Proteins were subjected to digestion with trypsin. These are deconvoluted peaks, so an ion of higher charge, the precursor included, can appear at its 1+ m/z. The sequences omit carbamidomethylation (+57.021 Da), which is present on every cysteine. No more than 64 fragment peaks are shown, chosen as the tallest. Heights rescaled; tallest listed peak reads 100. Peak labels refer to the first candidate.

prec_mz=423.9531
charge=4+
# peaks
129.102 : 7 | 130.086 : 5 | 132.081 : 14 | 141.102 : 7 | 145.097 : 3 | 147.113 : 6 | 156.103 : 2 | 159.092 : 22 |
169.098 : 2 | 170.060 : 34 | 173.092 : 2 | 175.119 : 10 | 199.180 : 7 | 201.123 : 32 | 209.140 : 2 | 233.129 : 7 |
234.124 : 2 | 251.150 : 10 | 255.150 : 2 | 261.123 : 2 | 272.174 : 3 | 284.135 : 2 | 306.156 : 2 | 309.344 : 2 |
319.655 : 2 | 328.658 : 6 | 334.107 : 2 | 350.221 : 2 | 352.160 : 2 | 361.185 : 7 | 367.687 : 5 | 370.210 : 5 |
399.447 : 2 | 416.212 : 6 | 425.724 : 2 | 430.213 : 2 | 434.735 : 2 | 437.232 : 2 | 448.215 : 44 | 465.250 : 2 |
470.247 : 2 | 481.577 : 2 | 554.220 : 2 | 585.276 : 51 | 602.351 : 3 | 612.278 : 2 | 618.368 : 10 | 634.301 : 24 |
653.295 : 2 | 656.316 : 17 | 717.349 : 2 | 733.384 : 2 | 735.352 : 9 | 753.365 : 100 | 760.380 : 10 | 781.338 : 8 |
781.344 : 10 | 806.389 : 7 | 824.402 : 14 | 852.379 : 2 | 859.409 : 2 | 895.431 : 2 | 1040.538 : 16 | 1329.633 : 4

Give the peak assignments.
175.119 y1 +R, 361.185 y3 +GE, 448.215 y4 +S, 585.276 y5 +H, 656.316 y6 +A, 328.658 y6++, 753.365 y7 +P, 824.402 y8 +A, 895.431 y9 +A, 437.232 b3 +WLH, 284.135 y5-H2O++, 319.655 y6-H2O++, 735.352 y7-H2O, 806.389 y8-H2O, 1329.633 y13-CH4SO, 272.174 a2, 141.102 internal-AP-CO, 169.098 internal-AP, 251.150 internal-LH, 306.156 internal-PAH, 334.107 internal-DM[Oxidation]A, 350.221 internal-LHV, 352.160 internal-HVD, 465.250 internal-LHVD, 159.092 imm(W)

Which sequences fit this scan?
WLHVDM[Oxidation]AAPAHSGER, probability 99%

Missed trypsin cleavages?
None.

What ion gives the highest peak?
The peak at m/z 753.365 is y7: the last 7 residues (PAHSGER), charge 1+.

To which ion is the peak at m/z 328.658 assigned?
m/z 328.658 is identified as y6++, representing the last 6 residues (AHSGER), charge 2+.

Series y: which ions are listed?
y1, y3, y4, y5, y6, y7, y8 and y9.